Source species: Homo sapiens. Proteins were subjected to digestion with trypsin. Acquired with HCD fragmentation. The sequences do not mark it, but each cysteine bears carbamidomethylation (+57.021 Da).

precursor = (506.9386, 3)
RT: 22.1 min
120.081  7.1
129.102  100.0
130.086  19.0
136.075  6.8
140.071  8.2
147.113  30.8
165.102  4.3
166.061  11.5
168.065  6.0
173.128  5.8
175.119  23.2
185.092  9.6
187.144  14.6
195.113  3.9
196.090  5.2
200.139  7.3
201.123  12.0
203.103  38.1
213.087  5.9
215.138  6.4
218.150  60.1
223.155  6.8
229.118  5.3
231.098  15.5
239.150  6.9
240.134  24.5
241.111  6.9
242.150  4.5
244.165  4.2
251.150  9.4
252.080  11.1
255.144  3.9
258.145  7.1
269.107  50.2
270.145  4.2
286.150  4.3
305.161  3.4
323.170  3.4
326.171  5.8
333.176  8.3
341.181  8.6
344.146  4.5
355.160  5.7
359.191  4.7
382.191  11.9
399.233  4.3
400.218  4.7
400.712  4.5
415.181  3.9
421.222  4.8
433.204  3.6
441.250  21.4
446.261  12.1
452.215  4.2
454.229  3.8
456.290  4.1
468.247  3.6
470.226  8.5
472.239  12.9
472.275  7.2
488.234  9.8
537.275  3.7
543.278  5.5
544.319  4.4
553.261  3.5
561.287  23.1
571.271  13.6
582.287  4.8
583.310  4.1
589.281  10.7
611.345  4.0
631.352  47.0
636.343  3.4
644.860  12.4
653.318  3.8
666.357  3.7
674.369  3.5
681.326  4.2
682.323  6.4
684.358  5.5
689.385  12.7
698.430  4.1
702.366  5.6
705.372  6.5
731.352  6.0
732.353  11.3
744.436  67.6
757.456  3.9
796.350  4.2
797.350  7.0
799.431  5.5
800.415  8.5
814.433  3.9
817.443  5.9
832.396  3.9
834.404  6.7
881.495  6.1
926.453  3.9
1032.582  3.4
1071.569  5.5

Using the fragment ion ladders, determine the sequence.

Precursor m/z 506.9386 at 3+ works out to 1517.794 Da neutral mass.

With water plus a proton (19.018) as the starting point, the y ladder from the C-terminus reads:
y1 147.113: +128.095 = K
y2 218.150: +71.037 = A
y3 333.176: +115.026 = D
y4 446.261: +113.085 = L/I
y5 561.287: +115.026 = D
y6 689.385: +128.098 = K
y7 817.443: +128.058 = Q
From the end of the y ladder to the whole peptide (MH+): 701.36 = residues not identified by this step

The b series is read from the N-terminus and starts from a proton (1.007):
b2 231.098: +230.091 = tentatively E + T, or M + V, order unknown
b3 359.191: +128.093 = K
b4 488.234: +129.043 = E
b5 589.281: +101.047 = T
b6 702.366: +113.085 = L/I

Putting the steps together: <gap 230.091>KETLQKDLDAK. This is not a full sequence. L stands for leucine or isoleucine, which have the same mass.

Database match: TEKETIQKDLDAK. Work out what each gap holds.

The gap of 230.091 is TE, calculated 230.090.
Its calculated mass is 1517.794 Da, and the precursor gives 1517.794.

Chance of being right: 99%
Identified fragments:
mz,ion
129.102,y(1)-18
130.086,y(1)-17
147.113,y(1)
200.139,y(2)-18
201.123,y(2)-17
203.103,a(2)
213.087,b(2)-18
218.150,y(2)
231.098,b(2)
333.176,y(3)
341.181,b(3)-18
344.146,internal DLD
359.191,b(3)
400.218,y(7)-18^2+
400.712,y(7)-17^2+
415.181,internal DLDA
446.261,y(4)
470.226,b(4)-18
472.239,internal ETIQ
472.275,internal KETI
488.234,b(4)
537.275,b(9)^2+
543.278,y(5)-18
561.287,y(5)
571.271,b(5)-18
589.281,b(5)
636.343,y(11)-17^2+
644.860,y(11)^2+
674.369,a(6)
684.358,b(6)-18
689.385,y(6)
702.366,b(6)
799.431,y(7)-18
800.415,y(7)-17
817.443,y(7)
Looks chimeric with: MHLSQIQR, charge 2, m/z 506.77; its peaks: y(1) 175.119, b(2) 269.107, b(3) 382.191, y(4) 544.319, y(5) 631.352, y(6) 744.436, y(7) 881.495